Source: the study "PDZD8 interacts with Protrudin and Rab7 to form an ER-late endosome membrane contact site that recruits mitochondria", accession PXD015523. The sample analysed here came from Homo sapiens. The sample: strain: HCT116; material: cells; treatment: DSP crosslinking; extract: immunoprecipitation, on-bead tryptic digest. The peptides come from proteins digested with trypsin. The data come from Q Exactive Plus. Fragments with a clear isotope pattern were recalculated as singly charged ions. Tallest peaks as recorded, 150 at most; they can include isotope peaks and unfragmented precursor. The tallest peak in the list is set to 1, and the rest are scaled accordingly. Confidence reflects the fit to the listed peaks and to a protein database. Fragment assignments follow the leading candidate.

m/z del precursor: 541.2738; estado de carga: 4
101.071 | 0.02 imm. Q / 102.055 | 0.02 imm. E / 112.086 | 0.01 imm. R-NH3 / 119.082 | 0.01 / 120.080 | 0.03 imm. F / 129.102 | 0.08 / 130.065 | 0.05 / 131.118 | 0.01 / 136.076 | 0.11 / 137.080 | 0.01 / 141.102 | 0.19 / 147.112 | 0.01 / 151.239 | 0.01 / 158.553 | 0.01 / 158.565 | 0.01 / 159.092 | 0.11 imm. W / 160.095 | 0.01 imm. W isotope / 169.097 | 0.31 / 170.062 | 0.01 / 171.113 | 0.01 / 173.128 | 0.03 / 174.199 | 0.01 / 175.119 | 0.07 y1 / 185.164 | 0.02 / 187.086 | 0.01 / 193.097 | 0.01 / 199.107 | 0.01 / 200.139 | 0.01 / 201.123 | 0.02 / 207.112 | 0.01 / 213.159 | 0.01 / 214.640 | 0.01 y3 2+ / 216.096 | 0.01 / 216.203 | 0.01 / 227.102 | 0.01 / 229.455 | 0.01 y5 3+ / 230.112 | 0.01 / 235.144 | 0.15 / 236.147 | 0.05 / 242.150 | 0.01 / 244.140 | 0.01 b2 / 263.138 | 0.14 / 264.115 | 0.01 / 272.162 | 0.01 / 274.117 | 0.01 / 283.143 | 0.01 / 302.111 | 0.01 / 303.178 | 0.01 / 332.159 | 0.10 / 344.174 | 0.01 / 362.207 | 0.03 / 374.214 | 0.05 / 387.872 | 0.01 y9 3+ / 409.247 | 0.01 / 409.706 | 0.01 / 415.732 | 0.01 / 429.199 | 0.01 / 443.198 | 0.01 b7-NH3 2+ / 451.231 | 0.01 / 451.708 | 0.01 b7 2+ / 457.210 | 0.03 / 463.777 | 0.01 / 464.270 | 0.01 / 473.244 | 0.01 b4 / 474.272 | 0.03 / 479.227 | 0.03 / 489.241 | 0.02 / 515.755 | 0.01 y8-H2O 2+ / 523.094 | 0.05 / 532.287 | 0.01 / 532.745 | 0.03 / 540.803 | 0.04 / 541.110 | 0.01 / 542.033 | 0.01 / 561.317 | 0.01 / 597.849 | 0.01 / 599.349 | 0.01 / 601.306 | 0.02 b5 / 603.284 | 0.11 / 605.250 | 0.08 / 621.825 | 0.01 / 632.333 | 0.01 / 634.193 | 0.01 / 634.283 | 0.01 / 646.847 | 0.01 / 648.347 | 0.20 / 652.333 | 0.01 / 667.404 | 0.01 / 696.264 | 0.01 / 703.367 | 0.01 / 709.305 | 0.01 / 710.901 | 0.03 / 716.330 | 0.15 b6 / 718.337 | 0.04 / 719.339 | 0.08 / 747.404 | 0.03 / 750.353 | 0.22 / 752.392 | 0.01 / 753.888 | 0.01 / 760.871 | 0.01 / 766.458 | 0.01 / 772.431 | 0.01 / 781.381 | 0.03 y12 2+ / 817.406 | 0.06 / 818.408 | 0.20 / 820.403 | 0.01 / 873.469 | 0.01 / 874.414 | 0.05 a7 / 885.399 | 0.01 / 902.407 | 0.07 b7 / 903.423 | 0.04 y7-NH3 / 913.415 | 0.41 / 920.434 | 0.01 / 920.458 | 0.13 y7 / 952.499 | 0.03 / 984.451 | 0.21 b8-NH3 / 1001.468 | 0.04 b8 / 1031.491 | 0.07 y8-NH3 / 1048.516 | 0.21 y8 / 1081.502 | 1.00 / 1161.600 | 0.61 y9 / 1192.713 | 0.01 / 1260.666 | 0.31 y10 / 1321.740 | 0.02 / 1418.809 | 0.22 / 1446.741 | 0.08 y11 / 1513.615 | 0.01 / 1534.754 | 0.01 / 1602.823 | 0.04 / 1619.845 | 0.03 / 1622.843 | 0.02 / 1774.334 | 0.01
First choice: SRQTQDWVLQSFEEPRR (90%)
Modifications: none
Calculated mass: 2161.0665 Da
Error: -0.2 ppm
Matched intensity: 33%
Bond coverage: 11 of 16
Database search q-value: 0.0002
Source protein: Cingulin (CGN, Q9P2M7)
Organism: Homo sapiens
Measured neutral mass: 2161.066 Da
Residues whose order the peaks leave open: S1-R2, Q3-T4, S11-F12, P15-R16